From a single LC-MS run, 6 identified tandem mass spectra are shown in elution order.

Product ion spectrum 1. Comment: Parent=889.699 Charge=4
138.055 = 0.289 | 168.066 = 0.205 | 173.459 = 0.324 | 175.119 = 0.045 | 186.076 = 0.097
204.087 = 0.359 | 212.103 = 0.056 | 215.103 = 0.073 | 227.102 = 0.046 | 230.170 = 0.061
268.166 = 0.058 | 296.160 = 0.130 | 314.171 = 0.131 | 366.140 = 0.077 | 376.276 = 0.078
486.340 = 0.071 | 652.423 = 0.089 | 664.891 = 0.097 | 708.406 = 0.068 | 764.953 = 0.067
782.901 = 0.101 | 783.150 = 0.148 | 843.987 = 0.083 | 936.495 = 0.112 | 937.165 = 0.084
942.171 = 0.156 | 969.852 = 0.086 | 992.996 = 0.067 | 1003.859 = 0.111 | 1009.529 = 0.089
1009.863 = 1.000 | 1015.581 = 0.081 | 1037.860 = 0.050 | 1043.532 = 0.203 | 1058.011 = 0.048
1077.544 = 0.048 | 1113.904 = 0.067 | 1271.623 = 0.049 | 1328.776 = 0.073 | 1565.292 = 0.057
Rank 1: [TMT6plex]-C[Carbamidomethyl]LQN[Glycan:HexNAc2Hex2]ETYSALSPGK[TMT6plex]SEDVVLR picked at isotope +1
Probability: 0.90
Theoretical neutral mass: 3553.7486 Da
Share of listed intensity explained: 57%
Measured neutral mass: 3554.767 Da (M+1 peak)
Residues whose order the peaks leave open: C1-Y7, S8-A9, P12-D17, V18-L20
Peaks accounted for:
138.055 = 0.289 (ox HexNAc fragment) | 168.066 = 0.205 (ox HexNAc-2H2O) | 173.459 = 0.324 (unassigned) | 175.119 = 0.045 (y1) | 186.076 = 0.097 (ox HexNAc-H2O)
204.087 = 0.359 (ox HexNAc) | 212.103 = 0.056 (unassigned) | 215.103 = 0.073 (int. DV) | 227.102 = 0.046 (unassigned) | 230.170 = 0.061 (cleaved tag)
268.166 = 0.058 (unassigned) | 296.160 = 0.130 (unassigned) | 314.171 = 0.131 (int. DVV) | 366.140 = 0.077 (ox HexHexNAc) | 376.276 = 0.078 (unassigned)
486.340 = 0.071 (y4) | 652.423 = 0.089 (unassigned) | 664.891 = 0.097 (y10^2) | 708.406 = 0.068 (y11^2) | 764.953 = 0.067 (y12^2)
782.901 = 0.101 (unassigned) | 783.150 = 0.148 (unassigned) | 843.987 = 0.083 (y14^2) | 936.495 = 0.112 (unassigned) | 937.165 = 0.084 (unassigned)
942.171 = 0.156 (Y0^3) | 969.852 = 0.086 (unassigned) | 992.996 = 0.067 (unassigned) | 1003.859 = 0.111 (unassigned) | 1009.529 = 0.089 (unassigned)
1009.863 = 1.000 (Y1^3) | 1015.581 = 0.081 (unassigned) | 1037.860 = 0.050 (unassigned) | 1043.532 = 0.203 (unassigned) | 1058.011 = 0.048 (unassigned)
1077.544 = 0.048 (unassigned) | 1113.904 = 0.067 (unassigned) | 1271.623 = 0.049 (unassigned) | 1328.776 = 0.073 (y10) | 1565.292 = 0.057 (unassigned)

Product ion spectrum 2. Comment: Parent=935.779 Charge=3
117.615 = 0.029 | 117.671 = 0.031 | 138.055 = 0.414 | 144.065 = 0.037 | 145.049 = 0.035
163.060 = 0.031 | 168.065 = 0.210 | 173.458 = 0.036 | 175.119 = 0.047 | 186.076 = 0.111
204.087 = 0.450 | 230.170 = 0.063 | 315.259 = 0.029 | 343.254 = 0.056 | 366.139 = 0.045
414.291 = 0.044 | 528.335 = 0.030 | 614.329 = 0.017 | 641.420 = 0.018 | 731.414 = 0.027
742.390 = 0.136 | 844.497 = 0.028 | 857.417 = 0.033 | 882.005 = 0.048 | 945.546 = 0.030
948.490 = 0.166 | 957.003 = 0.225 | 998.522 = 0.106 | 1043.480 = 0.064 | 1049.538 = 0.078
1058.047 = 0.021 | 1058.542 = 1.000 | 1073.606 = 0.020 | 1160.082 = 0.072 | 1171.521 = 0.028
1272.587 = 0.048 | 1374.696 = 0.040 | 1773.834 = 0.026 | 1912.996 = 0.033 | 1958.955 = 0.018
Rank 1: [TMT6plex]-LAN[Glycan:HexNAc2Hex3]LTQGEDQYYLR
Probability: 0.90
Theoretical neutral mass: 2804.3065 Da
Share of listed intensity explained: 80%
Measured neutral mass: 2804.315 Da
Residues whose order the peaks leave open: T5-Q6, G7-E8, Y11-L13
Peaks accounted for:
117.615 = 0.029 (unassigned) | 117.671 = 0.031 (unassigned) | 138.055 = 0.414 (ox HexNAc fragment) | 144.065 = 0.037 (ox HexNAc fragment) | 145.049 = 0.035 (unassigned)
163.060 = 0.031 (unassigned) | 168.065 = 0.210 (ox HexNAc-2H2O) | 173.458 = 0.036 (unassigned) | 175.119 = 0.047 (y1) | 186.076 = 0.111 (ox HexNAc-H2O)
204.087 = 0.450 (ox HexNAc) | 230.170 = 0.063 (cleaved tag) | 315.259 = 0.029 (a1) | 343.254 = 0.056 (b1) | 366.139 = 0.045 (ox HexHexNAc)
414.291 = 0.044 (b2) | 528.335 = 0.030 (b3) | 614.329 = 0.017 (y4) | 641.420 = 0.018 (b4) | 731.414 = 0.027 (unassigned)
742.390 = 0.136 (y5) | 844.497 = 0.028 (unassigned) | 857.417 = 0.033 (y6) | 882.005 = 0.048 (unassigned) | 945.546 = 0.030 (unassigned)
948.490 = 0.166 (unassigned) | 957.003 = 0.225 (Y0^2) | 998.522 = 0.106 (unassigned) | 1043.480 = 0.064 (y8) | 1049.538 = 0.078 (unassigned)
1058.047 = 0.021 (unassigned) | 1058.542 = 1.000 (Y1^2) | 1073.606 = 0.020 (unassigned) | 1160.082 = 0.072 (Y2^2) | 1171.521 = 0.028 (unassigned)
1272.587 = 0.048 (y10) | 1374.696 = 0.040 (unassigned) | 1773.834 = 0.026 (unassigned) | 1912.996 = 0.033 (Y0) | 1958.955 = 0.018 (unassigned)

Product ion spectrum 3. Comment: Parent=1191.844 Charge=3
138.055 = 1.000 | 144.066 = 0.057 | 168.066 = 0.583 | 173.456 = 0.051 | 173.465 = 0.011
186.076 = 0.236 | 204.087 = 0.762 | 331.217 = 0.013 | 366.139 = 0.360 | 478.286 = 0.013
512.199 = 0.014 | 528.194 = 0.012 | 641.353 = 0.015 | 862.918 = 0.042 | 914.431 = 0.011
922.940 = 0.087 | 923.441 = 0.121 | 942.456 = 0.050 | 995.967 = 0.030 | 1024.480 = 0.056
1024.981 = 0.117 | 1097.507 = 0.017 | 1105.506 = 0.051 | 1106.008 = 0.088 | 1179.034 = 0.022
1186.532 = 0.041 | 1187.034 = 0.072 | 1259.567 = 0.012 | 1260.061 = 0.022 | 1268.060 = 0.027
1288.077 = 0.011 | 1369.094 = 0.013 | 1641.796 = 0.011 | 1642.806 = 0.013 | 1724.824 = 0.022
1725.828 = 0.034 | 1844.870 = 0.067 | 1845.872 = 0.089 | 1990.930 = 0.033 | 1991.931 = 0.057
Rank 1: [TMT6plex]-TFYWDFYTNR, glycosylated (about 1931 Da of glycan, composition uncertain), taking the precursor as the M+1 isotope peak
Probability: 0.90
Measured neutral mass: 3572.510 Da
Peaks accounted for:
138.055 = 1.000 (ox HexNAc fragment) | 144.066 = 0.057 (ox HexNAc fragment) | 168.066 = 0.583 (ox HexNAc-2H2O) | 173.456 = 0.051 (unassigned) | 173.465 = 0.011 (unassigned)
186.076 = 0.236 (ox HexNAc-H2O) | 204.087 = 0.762 (ox HexNAc) | 331.217 = 0.013 (b1) | 366.139 = 0.360 (ox HexHexNAc) | 478.286 = 0.013 (b2)
512.199 = 0.014 (ox HexHexNAcFuc) | 528.194 = 0.012 (ox Hex2HexNAc) | 641.353 = 0.015 (b3) | 862.918 = 0.042 (unassigned) | 914.431 = 0.011 (unassigned)
922.940 = 0.087 (Y1^2) | 923.441 = 0.121 (Y1^2 iso1) | 942.456 = 0.050 (b5) | 995.967 = 0.030 (Y1+Fuc^2) | 1024.480 = 0.056 (Y2^2)
1024.981 = 0.117 (Y2^2 iso1) | 1097.507 = 0.017 (Y2+Fuc^2) | 1105.506 = 0.051 (Y3^2) | 1106.008 = 0.088 (Y3^2 iso1) | 1179.034 = 0.022 (unassigned)
1186.532 = 0.041 (Y4^2) | 1187.034 = 0.072 (Y4^2 iso1) | 1259.567 = 0.012 (unassigned) | 1260.061 = 0.022 (unassigned) | 1268.060 = 0.027 (unassigned)
1288.077 = 0.011 (unassigned) | 1369.094 = 0.013 (unassigned) | 1641.796 = 0.011 (Y0) | 1642.806 = 0.013 (Y0 iso1) | 1724.824 = 0.022 (unassigned)
1725.828 = 0.034 (unassigned) | 1844.870 = 0.067 (Y1) | 1845.872 = 0.089 (Y1 iso1) | 1990.930 = 0.033 (Y1+Fuc) | 1991.931 = 0.057 (Y1+Fuc iso1)

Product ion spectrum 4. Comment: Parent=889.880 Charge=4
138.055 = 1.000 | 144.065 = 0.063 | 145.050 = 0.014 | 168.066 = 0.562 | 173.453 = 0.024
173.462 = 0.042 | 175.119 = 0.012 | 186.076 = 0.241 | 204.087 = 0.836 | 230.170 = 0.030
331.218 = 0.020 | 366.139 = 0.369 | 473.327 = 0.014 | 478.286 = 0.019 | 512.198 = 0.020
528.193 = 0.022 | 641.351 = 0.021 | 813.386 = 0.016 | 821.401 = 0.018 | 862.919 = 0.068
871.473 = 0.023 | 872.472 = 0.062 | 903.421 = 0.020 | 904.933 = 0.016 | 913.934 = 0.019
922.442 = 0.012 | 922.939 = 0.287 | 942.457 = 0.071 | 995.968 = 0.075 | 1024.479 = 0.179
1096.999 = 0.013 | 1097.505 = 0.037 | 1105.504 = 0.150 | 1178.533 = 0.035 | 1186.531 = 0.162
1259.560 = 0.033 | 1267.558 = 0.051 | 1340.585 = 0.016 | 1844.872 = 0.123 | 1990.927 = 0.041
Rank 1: [TMT6plex]-TFYWDFYTNR carrying about 1915 Da of N-glycan of unsettled composition
Probability: 0.90
Measured neutral mass: 3555.491 Da
Peaks accounted for:
138.055 = 1.000 (ox HexNAc fragment) | 144.065 = 0.063 (ox HexNAc fragment) | 145.050 = 0.014 (unassigned) | 168.066 = 0.562 (ox HexNAc-2H2O) | 173.453 = 0.024 (unassigned)
173.462 = 0.042 (unassigned) | 175.119 = 0.012 (y1) | 186.076 = 0.241 (ox HexNAc-H2O) | 204.087 = 0.836 (ox HexNAc) | 230.170 = 0.030 (cleaved tag)
331.218 = 0.020 (b1) | 366.139 = 0.369 (ox HexHexNAc) | 473.327 = 0.014 (unassigned) | 478.286 = 0.019 (b2) | 512.198 = 0.020 (ox HexHexNAcFuc)
528.193 = 0.022 (ox Hex2HexNAc) | 641.351 = 0.021 (b3) | 813.386 = 0.016 (unassigned) | 821.401 = 0.018 (Y0^2) | 862.919 = 0.068 (unassigned)
871.473 = 0.023 (unassigned) | 872.472 = 0.062 (unassigned) | 903.421 = 0.020 (unassigned) | 904.933 = 0.016 (unassigned) | 913.934 = 0.019 (unassigned)
922.442 = 0.012 (unassigned) | 922.939 = 0.287 (Y1^2) | 942.457 = 0.071 (b5) | 995.968 = 0.075 (Y1+Fuc^2) | 1024.479 = 0.179 (Y2^2)
1096.999 = 0.013 (unassigned) | 1097.505 = 0.037 (Y2+Fuc^2) | 1105.504 = 0.150 (Y3^2) | 1178.533 = 0.035 (unassigned) | 1186.531 = 0.162 (Y4^2)
1259.560 = 0.033 (unassigned) | 1267.558 = 0.051 (Y5^2) | 1340.585 = 0.016 (unassigned) | 1844.872 = 0.123 (Y1) | 1990.927 = 0.041 (Y1+Fuc)

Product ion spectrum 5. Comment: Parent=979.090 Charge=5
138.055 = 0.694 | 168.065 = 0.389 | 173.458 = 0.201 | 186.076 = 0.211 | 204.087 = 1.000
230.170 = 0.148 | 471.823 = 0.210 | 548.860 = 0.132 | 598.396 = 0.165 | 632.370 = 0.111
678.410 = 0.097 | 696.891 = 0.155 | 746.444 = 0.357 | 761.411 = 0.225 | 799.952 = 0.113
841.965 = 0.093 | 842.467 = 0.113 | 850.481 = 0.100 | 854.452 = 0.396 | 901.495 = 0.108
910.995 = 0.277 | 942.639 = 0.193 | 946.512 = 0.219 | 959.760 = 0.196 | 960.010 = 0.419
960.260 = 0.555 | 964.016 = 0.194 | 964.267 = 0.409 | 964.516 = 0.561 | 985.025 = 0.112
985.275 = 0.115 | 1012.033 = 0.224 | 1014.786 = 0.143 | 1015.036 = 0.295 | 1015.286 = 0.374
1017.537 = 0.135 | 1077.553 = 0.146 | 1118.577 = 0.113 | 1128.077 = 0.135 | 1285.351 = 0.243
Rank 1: [TMT6plex]-LK[TMT6plex]ELPGVC[Carbamidomethyl]NETMMALWEEC[Carbamidomethyl]K[TMT6plex]PC[Carbamidomethyl]LK[TMT6plex] plus an N-glycan near 1038 Da; its composition is open
Probability: 0.90
Measured neutral mass: 4890.414 Da
Peaks accounted for:
138.055 = 0.694 (ox HexNAc fragment) | 168.065 = 0.389 (ox HexNAc-2H2O) | 173.458 = 0.201 (unassigned) | 186.076 = 0.211 (ox HexNAc-H2O) | 204.087 = 1.000 (ox HexNAc)
230.170 = 0.148 (cleaved tag) | 471.823 = 0.210 (b4^2) | 548.860 = 0.132 (b6^2) | 598.396 = 0.165 (b7^2) | 632.370 = 0.111 (y6^2)
678.410 = 0.097 (b8^2) | 696.891 = 0.155 (y7^2) | 746.444 = 0.357 (y4) | 761.411 = 0.225 (y8^2) | 799.952 = 0.113 (b10^2)
841.965 = 0.093 (b11-NH3^2) | 842.467 = 0.113 (b11-NH3^2 iso1) | 850.481 = 0.100 (b11^2) | 854.452 = 0.396 (y9^2) | 901.495 = 0.108 (unassigned)
910.995 = 0.277 (y10^2) | 942.639 = 0.193 (b4) | 946.512 = 0.219 (y11^2) | 959.760 = 0.196 (unassigned) | 960.010 = 0.419 (unassigned)
960.260 = 0.555 (unassigned) | 964.016 = 0.194 (Y0^4) | 964.267 = 0.409 (Y0^4 iso1) | 964.516 = 0.561 (Y0^4 iso2) | 985.025 = 0.112 (unassigned)
985.275 = 0.115 (unassigned) | 1012.033 = 0.224 (y12^2) | 1014.786 = 0.143 (Y1^4) | 1015.036 = 0.295 (Y1^4 iso1) | 1015.286 = 0.374 (Y1^4 iso2)
1017.537 = 0.135 (unassigned) | 1077.553 = 0.146 (y13^2) | 1118.577 = 0.113 (unassigned) | 1128.077 = 0.135 (y14^2) | 1285.351 = 0.243 (unassigned)

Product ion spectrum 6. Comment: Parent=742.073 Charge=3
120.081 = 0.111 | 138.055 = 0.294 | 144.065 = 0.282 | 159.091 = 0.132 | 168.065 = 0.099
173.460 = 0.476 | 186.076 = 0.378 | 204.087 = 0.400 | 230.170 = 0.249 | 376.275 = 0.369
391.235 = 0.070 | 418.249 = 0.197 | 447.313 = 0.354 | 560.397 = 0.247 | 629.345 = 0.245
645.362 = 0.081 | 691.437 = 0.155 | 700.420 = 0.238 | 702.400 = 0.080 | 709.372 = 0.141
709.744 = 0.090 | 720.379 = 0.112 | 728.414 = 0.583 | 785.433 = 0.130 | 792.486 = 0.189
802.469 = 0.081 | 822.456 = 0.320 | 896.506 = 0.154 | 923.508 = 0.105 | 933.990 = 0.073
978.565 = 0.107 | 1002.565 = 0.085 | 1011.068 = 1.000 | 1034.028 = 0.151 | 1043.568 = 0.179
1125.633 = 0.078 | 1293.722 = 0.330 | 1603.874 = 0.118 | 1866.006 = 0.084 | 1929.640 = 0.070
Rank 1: [TMT6plex]-STPNVPAFWTMLAK[TMT6plex] with O-linked sugar of composition HexNAc1 (+203.079 Da); the site is not settled
Probability: 0.90
Measured neutral mass: 2223.197 Da
Peaks accounted for:
120.081 = 0.111 (imm F) | 138.055 = 0.294 (ox HexNAc fragment) | 144.065 = 0.282 (ox HexNAc fragment) | 159.091 = 0.132 (imm W) | 168.065 = 0.099 (ox HexNAc-2H2O)
173.460 = 0.476 (unassigned) | 186.076 = 0.378 (ox HexNAc-H2O) | 204.087 = 0.400 (ox HexNAc) | 230.170 = 0.249 (cleaved tag) | 376.275 = 0.369 (y1)
391.235 = 0.070 (unassigned) | 418.249 = 0.197 (b2) | 447.313 = 0.354 (y2) | 560.397 = 0.247 (y3) | 629.345 = 0.245 (b4)
645.362 = 0.081 (unassigned) | 691.437 = 0.155 (y4) | 700.420 = 0.238 (a5) | 702.400 = 0.080 (unassigned) | 709.372 = 0.141 (unassigned)
709.744 = 0.090 (unassigned) | 720.379 = 0.112 (unassigned) | 728.414 = 0.583 (b5) | 785.433 = 0.130 (unassigned) | 792.486 = 0.189 (y5)
802.469 = 0.081 (unassigned) | 822.456 = 0.320 (unassigned) | 896.506 = 0.154 (b7) | 923.508 = 0.105 (unassigned) | 933.990 = 0.073 (unassigned)
978.565 = 0.107 (y6) | 1002.565 = 0.085 (unassigned) | 1011.068 = 1.000 (Y0^2) | 1034.028 = 0.151 (unassigned) | 1043.568 = 0.179 (b8)
1125.633 = 0.078 (y7) | 1293.722 = 0.330 (y9) | 1603.874 = 0.118 (y12) | 1866.006 = 0.084 (unassigned) | 1929.640 = 0.070 (unassigned)

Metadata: Sample origin: Homo sapiens. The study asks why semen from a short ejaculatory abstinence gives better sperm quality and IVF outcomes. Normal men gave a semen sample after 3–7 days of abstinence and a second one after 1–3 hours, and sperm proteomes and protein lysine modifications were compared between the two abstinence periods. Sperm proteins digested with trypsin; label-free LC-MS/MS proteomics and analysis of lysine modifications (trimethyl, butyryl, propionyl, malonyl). Recorded for this sample: material: sperm from semen; clinical group: normal. Proteins were subjected to digestion with trypsin. Mass spectrometer: Orbitrap Fusion. Fragmentation method: HCD.